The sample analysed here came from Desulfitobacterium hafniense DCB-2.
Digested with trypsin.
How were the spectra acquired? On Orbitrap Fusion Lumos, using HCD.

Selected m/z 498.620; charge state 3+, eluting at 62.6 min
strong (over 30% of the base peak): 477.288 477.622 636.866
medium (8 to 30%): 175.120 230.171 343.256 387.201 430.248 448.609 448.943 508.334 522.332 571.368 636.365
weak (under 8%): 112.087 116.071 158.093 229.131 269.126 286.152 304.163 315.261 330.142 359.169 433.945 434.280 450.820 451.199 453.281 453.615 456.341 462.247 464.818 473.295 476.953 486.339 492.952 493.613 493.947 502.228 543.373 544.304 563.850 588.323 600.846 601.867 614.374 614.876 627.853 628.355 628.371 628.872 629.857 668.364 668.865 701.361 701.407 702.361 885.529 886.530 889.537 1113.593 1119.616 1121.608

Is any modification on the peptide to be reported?
Yes. Reportable: a TMT 6/10/11-plex tag on the N-terminus, a TMT 6/10/11-plex tag on K4 and oxidation on M6.

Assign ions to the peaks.
imm R-NH3: 112.087
y1-NH3: 158.093
y1: 175.120
whole tag: 230.171
y2-H2O: 286.152
y2: 304.163
a1: 315.261
b1: 343.256
y3-CH4SO: 387.201
y5-CH4SO++: 430.248
y3: 451.199
b2: 456.341
y5++: 462.247
b4++: 464.818
precursor-CH4SO+++: 477.288
precursor-CH4SO+++ M+1: 477.622
y4-CH4SO: 502.228
b5++: 522.332
a3: 543.373
b3: 571.368
DK(+229.16)D internal: 588.323
IDK(+229.16)D internal: 701.407

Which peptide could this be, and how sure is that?
(+229.16)-IIDK(+229.16)DM(+15.99)ER 0.99